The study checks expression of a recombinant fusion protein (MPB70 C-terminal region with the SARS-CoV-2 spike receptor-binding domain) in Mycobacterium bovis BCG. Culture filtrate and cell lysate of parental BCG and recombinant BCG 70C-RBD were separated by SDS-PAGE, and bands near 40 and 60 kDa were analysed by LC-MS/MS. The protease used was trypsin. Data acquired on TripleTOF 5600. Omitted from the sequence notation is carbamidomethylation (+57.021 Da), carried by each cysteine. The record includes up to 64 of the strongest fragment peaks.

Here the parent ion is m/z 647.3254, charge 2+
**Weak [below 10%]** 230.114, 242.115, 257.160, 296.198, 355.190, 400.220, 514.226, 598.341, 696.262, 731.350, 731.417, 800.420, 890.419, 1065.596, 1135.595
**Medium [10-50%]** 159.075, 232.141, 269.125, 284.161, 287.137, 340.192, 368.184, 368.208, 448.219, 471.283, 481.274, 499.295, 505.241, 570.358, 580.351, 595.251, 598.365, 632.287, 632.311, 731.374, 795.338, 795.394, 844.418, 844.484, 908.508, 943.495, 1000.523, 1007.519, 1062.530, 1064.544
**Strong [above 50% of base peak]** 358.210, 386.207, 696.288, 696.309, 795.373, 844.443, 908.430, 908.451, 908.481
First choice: TGAGVLVTM[+15.9949]TDGR - high, 99%
Mods: oxidation on M9 | Theoretical neutral mass: 1292.6395 Da | Precursor mass error: -2.5 ppm | Explained intensity: 53% | Stretches of unproven order: T1-G2, T10-D11, G12-R13
Labelled peaks: 232.14 -> y2; 448.22 -> y4; 595.25 -> y5; 696.29 -> y6; 795.37 -> y7; 908.45 -> y8; 1007.52 -> y9; 1064.54 -> y10; 1135.60 -> y11; 159.08 -> b2; 230.11 -> b3; 287.14 -> b4; 386.21 -> b5; 499.30 -> b6; 598.37 -> b7; 1062.53 -> b11; 731.37 -> y7-CH4SO; 269.13 -> b4-H2O; 481.27 -> b6-H2O; 580.35 -> b7-H2O; 358.21 -> a5